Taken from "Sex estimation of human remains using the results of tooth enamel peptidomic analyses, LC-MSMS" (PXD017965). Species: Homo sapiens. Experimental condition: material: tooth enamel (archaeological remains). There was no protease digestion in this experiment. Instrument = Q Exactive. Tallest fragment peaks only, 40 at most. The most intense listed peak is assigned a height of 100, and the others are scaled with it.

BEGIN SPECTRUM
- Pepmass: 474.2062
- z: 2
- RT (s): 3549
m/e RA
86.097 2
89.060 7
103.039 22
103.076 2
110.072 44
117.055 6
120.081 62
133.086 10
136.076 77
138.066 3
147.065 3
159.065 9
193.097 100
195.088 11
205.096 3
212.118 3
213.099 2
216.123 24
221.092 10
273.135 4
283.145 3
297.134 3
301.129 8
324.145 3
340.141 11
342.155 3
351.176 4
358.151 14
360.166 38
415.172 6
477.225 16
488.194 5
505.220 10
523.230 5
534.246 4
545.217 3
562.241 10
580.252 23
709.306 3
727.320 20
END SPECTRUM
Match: GYFGYHGF
Chance of being right: 90%
Close rivals: none
Precursor mass error: +0.5 ppm; Matched intensity: 73%; From protein: Enamelin (ENAM, Q9NRM1); Order not shown by the fragments: G1-Y2, H6-F8
Peaks accounted for:
imm. H: 110.072
imm. F: 120.081
imm. Y: 136.076
a2: 193.097
int HG: 195.088
y2-H2O: 205.096
b2: 221.092
int YH-CO: 273.135
int YH: 301.129
y3-H2O: 342.155
int GYH: 358.151
y3: 360.166
int GYHG: 415.172
y4-H2O: 505.220
y4: 523.230
y5: 580.252
y6: 727.320